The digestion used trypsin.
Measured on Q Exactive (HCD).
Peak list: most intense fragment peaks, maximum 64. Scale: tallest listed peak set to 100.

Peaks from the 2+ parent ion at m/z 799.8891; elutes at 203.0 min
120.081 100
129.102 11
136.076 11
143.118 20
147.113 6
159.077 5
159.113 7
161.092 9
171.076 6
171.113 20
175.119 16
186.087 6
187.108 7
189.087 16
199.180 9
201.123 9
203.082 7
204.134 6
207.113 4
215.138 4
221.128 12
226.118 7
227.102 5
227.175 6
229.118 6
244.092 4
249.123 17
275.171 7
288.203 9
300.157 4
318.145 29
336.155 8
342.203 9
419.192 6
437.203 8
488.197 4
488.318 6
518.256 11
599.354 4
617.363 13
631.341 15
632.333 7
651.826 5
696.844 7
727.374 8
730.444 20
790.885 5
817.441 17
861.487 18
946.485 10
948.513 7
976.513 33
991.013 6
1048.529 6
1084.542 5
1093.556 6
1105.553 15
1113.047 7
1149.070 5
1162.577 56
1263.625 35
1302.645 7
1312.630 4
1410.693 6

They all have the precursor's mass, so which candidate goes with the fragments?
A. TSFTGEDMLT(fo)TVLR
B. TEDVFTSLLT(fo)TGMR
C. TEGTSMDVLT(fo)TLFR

Which one? A, TSFTGEDMLT(fo)TVLR.

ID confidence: probable
Alternative assignments: TSFTGEDMLTT(fo)VLR [outside chance]
Matched peaks (first sequence):
mz,ion
120.081,imm(F)
1162.577,y10
1263.625,y11
976.513,y8
318.145,b3-18
730.444,y6
861.487,y7
249.123,internal-FT
175.119,y1
189.087,b2
1105.553,y9
617.363,y5
221.128,internal-FT-28
288.203,y2
201.123,internal-TV
161.092,a2
336.155,b3
437.203,b4
696.844,y12-18(2+)
171.076,b2-18
1410.693,y12
488.318,y4
419.192,b4-18
159.077,internal-TG
790.885,parent-18(2+)
599.354,y5-18